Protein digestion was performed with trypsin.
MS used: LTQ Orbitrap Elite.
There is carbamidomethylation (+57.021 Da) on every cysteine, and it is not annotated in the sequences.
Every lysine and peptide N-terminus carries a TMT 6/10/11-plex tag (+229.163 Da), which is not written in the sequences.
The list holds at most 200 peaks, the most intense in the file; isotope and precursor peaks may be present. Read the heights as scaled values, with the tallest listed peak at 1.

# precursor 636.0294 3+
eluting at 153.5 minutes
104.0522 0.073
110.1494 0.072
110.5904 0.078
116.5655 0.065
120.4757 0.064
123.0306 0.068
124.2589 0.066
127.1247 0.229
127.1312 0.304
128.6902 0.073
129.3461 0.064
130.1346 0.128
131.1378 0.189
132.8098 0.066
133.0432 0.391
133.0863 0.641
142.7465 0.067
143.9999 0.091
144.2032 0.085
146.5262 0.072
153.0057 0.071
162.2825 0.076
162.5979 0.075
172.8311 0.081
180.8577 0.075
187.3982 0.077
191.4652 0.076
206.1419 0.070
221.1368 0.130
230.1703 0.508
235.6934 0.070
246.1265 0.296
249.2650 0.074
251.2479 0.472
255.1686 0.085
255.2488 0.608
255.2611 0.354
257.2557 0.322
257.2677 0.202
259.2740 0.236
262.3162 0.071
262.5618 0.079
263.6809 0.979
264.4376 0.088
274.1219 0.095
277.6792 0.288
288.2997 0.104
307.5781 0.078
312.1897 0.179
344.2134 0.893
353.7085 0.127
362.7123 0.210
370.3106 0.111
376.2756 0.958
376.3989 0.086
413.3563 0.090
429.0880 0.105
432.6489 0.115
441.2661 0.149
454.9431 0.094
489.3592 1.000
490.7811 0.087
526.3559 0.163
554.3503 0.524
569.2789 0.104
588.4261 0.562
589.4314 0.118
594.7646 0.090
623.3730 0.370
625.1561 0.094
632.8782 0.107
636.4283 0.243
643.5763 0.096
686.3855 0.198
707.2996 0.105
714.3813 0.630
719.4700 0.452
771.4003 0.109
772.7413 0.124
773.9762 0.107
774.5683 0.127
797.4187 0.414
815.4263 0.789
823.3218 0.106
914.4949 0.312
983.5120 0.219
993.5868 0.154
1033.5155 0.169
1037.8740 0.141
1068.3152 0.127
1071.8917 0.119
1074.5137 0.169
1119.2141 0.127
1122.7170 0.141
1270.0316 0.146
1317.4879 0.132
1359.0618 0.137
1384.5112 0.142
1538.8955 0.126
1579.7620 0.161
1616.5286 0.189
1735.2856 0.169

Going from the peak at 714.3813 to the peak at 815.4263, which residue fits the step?
They sit 101.0450 apart, and that matches threonine (T) (residue mass 101.0477).

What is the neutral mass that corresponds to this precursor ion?
Taking the proton mass 1.00728 off the m/z and then multiplying by 3 gives 1905.066 Da.

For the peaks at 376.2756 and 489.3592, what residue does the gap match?
Measured gap 113.0836 versus residue mass 113.0841: a match to leucine or isoleucine (L/I).

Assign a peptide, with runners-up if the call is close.
NPICTVCLMVIK
Chance of being right: 0.99

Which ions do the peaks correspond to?
489.3592: y2
376.2756: y1
344.2134: b1
815.4263: b5
714.3813: b4
588.4261: y3
554.3503: b3
230.1703: intact tag
719.4700: y4
797.4187: b5-H2O
133.0432: C(cam) immonium
914.4949: b6
127.1312: reporter ion
127.1247: reporter ion
686.3855: a4
131.1378: reporter ion
526.3559: a3
441.2661: b2
130.1346: reporter ion
589.4314: y3+i
104.0522: M immonium